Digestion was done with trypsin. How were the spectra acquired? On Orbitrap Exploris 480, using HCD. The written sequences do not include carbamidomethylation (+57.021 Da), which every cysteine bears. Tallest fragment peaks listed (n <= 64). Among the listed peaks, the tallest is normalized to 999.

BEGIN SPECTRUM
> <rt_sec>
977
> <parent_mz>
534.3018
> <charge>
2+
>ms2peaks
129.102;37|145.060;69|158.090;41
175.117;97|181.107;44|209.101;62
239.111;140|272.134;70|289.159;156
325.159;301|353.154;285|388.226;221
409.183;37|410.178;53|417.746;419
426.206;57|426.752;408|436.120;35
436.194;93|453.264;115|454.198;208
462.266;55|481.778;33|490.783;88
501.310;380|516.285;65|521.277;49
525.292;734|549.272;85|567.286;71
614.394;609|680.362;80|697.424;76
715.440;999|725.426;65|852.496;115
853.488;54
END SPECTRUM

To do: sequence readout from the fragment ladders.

At charge 2+, a precursor m/z of 534.3018 gives a neutral mass of 1066.589 Da.

Reading from the C-terminal end, the y series starts at water plus a proton (19.018):
y1 175.117: +156.099 = R
y? 289.159: +114.042 = maybe N, or G + G
y? 388.226: +99.067 = V
y? 501.310: +113.084 = L/I
y? 614.394: +113.084 = L/I
y? 715.440: +101.046 = T
y? 852.496: +137.056 = H
Step from the last y ion to MH+: 215.10 = a gap that may be N + T, or Q + S (this step gives no order)

b ions, from the N-terminus, starting at a proton (1.007):
b2 145.060: +144.053 = a gap that may be G + S (this step gives no order)
b4 353.154: +208.094 = a gap that may be A + H (this step gives no order)
b5 454.198: +101.044 = T
b6 567.286: +113.088 = L/I
b7 680.362: +113.076 = L/I

Given the precursor mass, the b ion at 145.060 and the y ion at 852.496 break bonds that are 71.05 apart: A

Combined: [144.053 Da]AHTLLV[114.042 Da]R. These steps give only the mass of each gap. L stands for leucine or isoleucine, which have the same mass.

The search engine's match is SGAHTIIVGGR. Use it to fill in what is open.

The gap of 144.053 is SG, calculated 144.053.
The gap of 114.042 is GG, calculated 114.043.
The peptide's calculated mass is 1066.588 Da.

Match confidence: confident
Peak identities: b2 145.06, y1-NH3 158.09, y1 175.12, AH-CO internal 181.11, AH internal 209.10, HT internal 239.11, y3-NH3 272.13, y3 289.16, a4 325.16, b4 353.15, y4 388.23, y8-H2O²⁺ 417.75, a5 426.21, y8²⁺ 426.75, b5-H2O 436.19, y9-H2O²⁺ 453.26, b5 454.20, y9²⁺ 462.27, y10-H2O²⁺ 481.78, y10²⁺ 490.78, y5 501.31, prec-H2O²⁺ 525.29, b6-H2O 549.27, b6 567.29, y6 614.39, b7 680.36, y7-H2O 697.42, y7 715.44, y8 852.50